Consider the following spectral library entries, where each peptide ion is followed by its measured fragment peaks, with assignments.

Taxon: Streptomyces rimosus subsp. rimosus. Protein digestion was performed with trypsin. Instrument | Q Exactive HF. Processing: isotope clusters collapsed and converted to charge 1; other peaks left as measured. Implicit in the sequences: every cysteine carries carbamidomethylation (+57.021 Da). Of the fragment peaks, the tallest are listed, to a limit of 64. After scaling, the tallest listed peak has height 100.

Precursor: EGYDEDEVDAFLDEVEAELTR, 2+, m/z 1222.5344
175.119 -> I=7 "y1", 187.072 -> I=3 "b2",
191.081 -> I=2, 229.119 -> I=2 "int EV",
245.078 -> I=16 "int DE", 276.167 -> I=4 "y2",
279.099 -> I=5 "int YD", 304.130 -> I=5,
332.127 -> I=8 "b3-H2O", 336.120 -> I=2 "int GYD",
342.094 -> I=2 "int DED-H2O", 344.145 -> I=3 "int DEV",
350.136 -> I=2 "b3", 356.110 -> I=2 "int EDE-H2O",
360.104 -> I=7 "int DED", 374.120 -> I=5 "int EDE",
389.252 -> I=11 "y3", 401.147 -> I=2,
408.141 -> I=3 "int YDE", 419.157 -> I=2,
431.142 -> I=2, 447.153 -> I=16 "b4-H2O",
465.163 -> I=7 "b4", 471.136 -> I=2,
473.192 -> I=2 "int EDEV", 489.148 -> I=5 "int DEDE",
518.296 -> I=8 "y4", 523.173 -> I=2 "int YDED",
558.187 -> I=3, 576.195 -> I=10 "b5-H2O",
588.219 -> I=2, 589.333 -> I=17 "y5",
594.202 -> I=3 "b5", 673.210 -> I=6,
691.220 -> I=11 "b6-H2O", 709.232 -> I=5 "b6",
718.375 -> I=20 "y6", 802.255 -> I=3,
810.280 -> I=2 "a7", 817.445 -> I=15 "y7",
820.264 -> I=10 "b7-H2O", 838.279 -> I=6 "b7",
919.338 -> I=3 "b8-H2O", 928.475 -> I=2 "y8-H2O",
929.476 -> I=2 "y8-H2O M+1", 937.356 -> I=2,
946.486 -> I=27 "y8", 993.466 -> I=2,
1061.513 -> I=38 "y9", 1105.400 -> I=2 "b10-H2O",
1124.424 -> I=2, 1174.599 -> I=48 "y10",
1321.667 -> I=54 "y11", 1392.705 -> I=48 "y12",
1490.725 -> I=6, 1507.732 -> I=100 "y13",
1606.800 -> I=40 "y14", 1718.855 -> I=4,
1735.859 -> I=3, 1736.843 -> I=14,
1850.879 -> I=14 "y16", 1852.869 -> I=7,
1980.921 -> I=6, 2095.958 -> I=5
Estimated confidence: 0.99

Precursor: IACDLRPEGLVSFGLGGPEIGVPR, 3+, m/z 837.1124
175.120 -> I=5 "y1", 185.129 -> I=4 "b2",
187.072 -> I=5 "int EG", 207.113 -> I=6 "int SF-CO",
227.103 -> I=7 "int PE", 235.109 -> I=5 "int SF",
255.146 -> I=4 "y2-NH3", 272.173 -> I=21 "y2",
284.124 -> I=5 "int PEG", 292.130 -> I=8 "int SFG",
307.144 -> I=6, 318.112 -> I=5,
373.146 -> I=5, 397.209 -> I=4 "int PEGL",
415.128 -> I=4, 428.263 -> I=18 "y4",
433.140 -> I=5, 435.204 -> I=6,
504.177 -> I=9, 522.236 -> I=11,
541.348 -> I=15 "y5", 563.290 -> I=8 "b10++",
587.285 -> I=8, 685.299 -> I=12,
688.323 -> I=4, 690.252 -> I=4,
729.372 -> I=11 "b6", 756.336 -> I=14,
767.443 -> I=39 "y7", 801.411 -> I=6,
824.464 -> I=37 "y8", 867.367 -> I=12,
881.486 -> I=100 "y9", 884.394 -> I=19,
941.450 -> I=4, 955.467 -> I=5 "b8",
983.465 -> I=31, 994.574 -> I=16 "y10",
1012.493 -> I=20 "b9", 1040.517 -> I=4,
1042.550 -> I=4, 1051.592 -> I=43 "y11",
1053.609 -> I=4, 1097.580 -> I=17 "a10",
1109.546 -> I=6, 1111.558 -> I=7,
1125.575 -> I=25 "b10", 1127.569 -> I=4,
1169.543 -> I=18, 1180.589 -> I=4,
1196.646 -> I=7 "a11", 1198.651 -> I=22 "y12",
1224.644 -> I=26 "b11", 1240.581 -> I=8,
1285.694 -> I=23 "y13", 1293.665 -> I=20 "b12-H2O",
1311.675 -> I=15 "b12", 1355.605 -> I=8,
1402.693 -> I=4, 1458.744 -> I=4 "b13",
1515.764 -> I=25 "b14", 1742.896 -> I=8 "b17",
2050.151 -> I=4 "y20", 2325.213 -> I=7 "y22"
Estimated confidence: 0.99

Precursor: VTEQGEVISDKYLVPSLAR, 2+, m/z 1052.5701
159.066 -> I=3, 175.119 -> I=9 "y1",
177.076 -> I=25, 183.113 -> I=3 "b2-H2O",
191.087 -> I=4, 201.124 -> I=5 "b2",
242.150 -> I=4, 244.091 -> I=6,
258.109 -> I=3 "int EQ", 312.155 -> I=5 "b3-H2O",
315.131 -> I=3 "int EQG", 316.151 -> I=3 "int ISD",
357.177 -> I=9, 359.157 -> I=3 "int TEQ",
397.170 -> I=4, 414.197 -> I=4 "int QGEV",
415.217 -> I=4, 432.246 -> I=3,
444.213 -> I=4, 448.202 -> I=3,
476.195 -> I=3, 513.271 -> I=4,
522.259 -> I=3, 525.270 -> I=3,
539.282 -> I=7, 543.331 -> I=54 "y5",
557.296 -> I=6, 611.345 -> I=3,
626.275 -> I=8 "b6-H2O", 628.371 -> I=3,
638.354 -> I=4, 642.396 -> I=13 "y6",
644.291 -> I=9 "b6", 656.365 -> I=7,
725.349 -> I=5 "b7-H2O", 743.360 -> I=7 "b7",
755.480 -> I=10 "y7", 777.454 -> I=10,
784.421 -> I=3, 819.465 -> I=3,
918.548 -> I=15 "y8", 1003.040 -> I=3 "y18++",
1003.530 -> I=3, 1046.640 -> I=18 "y9",
1161.675 -> I=9 "y10", 1199.623 -> I=8,
1248.700 -> I=41 "y11", 1260.615 -> I=13,
1349.656 -> I=5 "b12", 1361.783 -> I=36 "y12",
1374.646 -> I=3, 1460.848 -> I=17 "y13",
1462.780 -> I=4, 1561.807 -> I=5 "b14",
1562.821 -> I=6 "b14 M+1", 1589.895 -> I=5 "y14",
1646.924 -> I=16 "y15", 1757.957 -> I=4 "y16-NH3",
1772.889 -> I=4, 1774.970 -> I=6 "y16",
1904.015 -> I=9 "y17", 2025.070 -> I=10,
2086.092 -> I=14, 2104.123 -> I=100 "prec"
Estimated confidence: 0.99

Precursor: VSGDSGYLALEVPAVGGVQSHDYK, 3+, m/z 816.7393
169.095 -> I=9 "b2-H2O", 173.090 -> I=5,
175.116 -> I=3, 185.126 -> I=4,
187.105 -> I=4 "b2", 215.139 -> I=6 "int LE-CO",
242.150 -> I=2, 243.134 -> I=10 "int LE",
260.088 -> I=3 "int SGD", 268.166 -> I=4 "int VPA",
286.176 -> I=4, 308.125 -> I=4 "int SGY",
310.176 -> I=7 "y2", 314.171 -> I=7 "int ALE",
359.156 -> I=2 "b4", 413.241 -> I=3 "int ALEV",
419.207 -> I=3, 549.195 -> I=3,
562.273 -> I=4, 567.201 -> I=2,
649.294 -> I=6 "y5", 662.279 -> I=3,
681.294 -> I=4, 704.414 -> I=4,
709.365 -> I=4, 734.350 -> I=3,
751.326 -> I=5, 761.343 -> I=3 "b8-H2O",
777.356 -> I=6 "y6", 779.355 -> I=3 "b8",
780.396 -> I=7, 833.427 -> I=4,
850.393 -> I=6 "b9", 851.436 -> I=16,
867.477 -> I=7, 876.426 -> I=3 "y7",
915.478 -> I=4, 933.443 -> I=7 "y8",
948.454 -> I=10, 950.507 -> I=9,
963.481 -> I=2 "b10", 990.466 -> I=32 "y9",
993.456 -> I=3, 996.517 -> I=3,
997.518 -> I=4, 1021.545 -> I=10,
1046.526 -> I=5, 1067.557 -> I=8,
1089.534 -> I=15 "y10", 1092.538 -> I=9,
1111.526 -> I=2, 1149.603 -> I=14,
1160.564 -> I=14 "y11", 1174.576 -> I=3,
1182.584 -> I=15, 1239.616 -> I=6 "y12-H2O",
1257.625 -> I=100 "y12", 1259.645 -> I=4,
1277.662 -> I=7, 1346.651 -> I=10,
1356.692 -> I=12 "y13", 1485.735 -> I=6 "y14",
1613.791 -> I=4, 1669.858 -> I=3 "y16"
Estimated confidence: 0.99

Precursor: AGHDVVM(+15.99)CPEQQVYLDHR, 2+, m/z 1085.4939
175.119 -> I=35 "y1", 191.079 -> I=14,
191.098 -> I=6, 235.611 -> I=3,
248.224 -> I=3, 253.091 -> I=4 "int HD",
266.124 -> I=10 "b3", 272.174 -> I=4,
285.508 -> I=3, 294.168 -> I=5 "y2-H2O",
312.178 -> I=100 "y2", 381.153 -> I=46 "b4",
410.186 -> I=4 "y3-NH3", 420.670 -> I=3,
452.224 -> I=17 "a5", 480.222 -> I=51 "b5",
540.287 -> I=6 "y4", 579.290 -> I=25 "b6",
643.309 -> I=4, 703.350 -> I=14 "y5",
704.368 -> I=4, 726.319 -> I=5 "b7",
775.401 -> I=5, 814.909 -> I=5,
834.931 -> I=6, 836.400 -> I=5,
888.607 -> I=4, 920.505 -> I=5,
944.533 -> I=45, 1022.594 -> I=18,
1041.506 -> I=5 "y8-NH3", 1068.500 -> I=6,
1074.568 -> I=11, 1107.584 -> I=44,
1128.567 -> I=5, 1161.564 -> I=22,
1226.689 -> I=12, 1227.675 -> I=7,
1239.689 -> I=5, 1255.671 -> I=20,
1284.625 -> I=17 "y10", 1285.648 -> I=27,
1286.629 -> I=8, 1312.674 -> I=7,
1444.680 -> I=9 "y11", 1445.669 -> I=20,
1527.691 -> I=6, 1528.712 -> I=18,
1592.708 -> I=10, 1627.744 -> I=18,
1628.727 -> I=8, 1692.777 -> I=9,
1795.808 -> I=7, 2106.992 -> I=32,
2153.977 -> I=19
Estimated confidence: 0.99

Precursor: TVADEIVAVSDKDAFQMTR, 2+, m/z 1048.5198
171.113 -> I=3 "int VA", 173.129 -> I=14 "a2",
175.120 -> I=8 "y1", 187.072 -> I=4 "int AD",
201.124 -> I=15 "b2", 243.134 -> I=3 "int EI",
245.077 -> I=4 "int DE", 272.161 -> I=4 "b3",
286.141 -> I=3 "int VAD", 316.115 -> I=13 "int ADE",
358.160 -> I=5 "int DEI", 369.177 -> I=3 "b4-H2O",
387.189 -> I=11 "b4", 399.152 -> I=4,
407.207 -> I=4 "y3", 415.183 -> I=4 "int VADE",
429.199 -> I=8 "int ADEI", 457.227 -> I=3 "int DEIV",
488.238 -> I=6 "a5", 498.221 -> I=19 "b5-H2O",
512.235 -> I=8, 516.232 -> I=26 "b5",
528.268 -> I=8, 535.268 -> I=4 "y4",
540.267 -> I=3, 584.297 -> I=5,
599.303 -> I=3, 601.321 -> I=7 "a6",
611.305 -> I=22 "b6-H2O", 615.299 -> I=3,
629.316 -> I=15 "b6", 682.339 -> I=10 "y5",
684.837 -> I=5 "y12++", 700.360 -> I=3,
710.375 -> I=9 "b7-H2O", 728.384 -> I=6 "b7",
753.373 -> I=32 "y6", 766.404 -> I=5,
781.414 -> I=8 "b8-H2O", 799.420 -> I=5 "b8",
868.398 -> I=12 "y7", 912.945 -> I=3 "y16++",
996.497 -> I=29 "y8", 1040.513 -> I=3,
1111.520 -> I=16 "y9", 1180.545 -> I=4 "y10-H2O",
1198.555 -> I=80 "y10", 1235.716 -> I=4,
1297.626 -> I=55 "y11", 1321.727 -> I=6,
1350.651 -> I=3 "y12-H2O", 1368.662 -> I=100 "y12",
1408.748 -> I=3, 1409.762 -> I=5,
1467.729 -> I=90 "y13", 1580.819 -> I=17 "y14",
1612.839 -> I=6, 1691.846 -> I=3 "y15-H2O",
1709.853 -> I=11 "y15", 1824.884 -> I=5 "y16",
1895.927 -> I=22 "y17", 2078.037 -> I=6,
2097.009 -> I=34, 2140.086 -> I=6
Estimated confidence: 0.99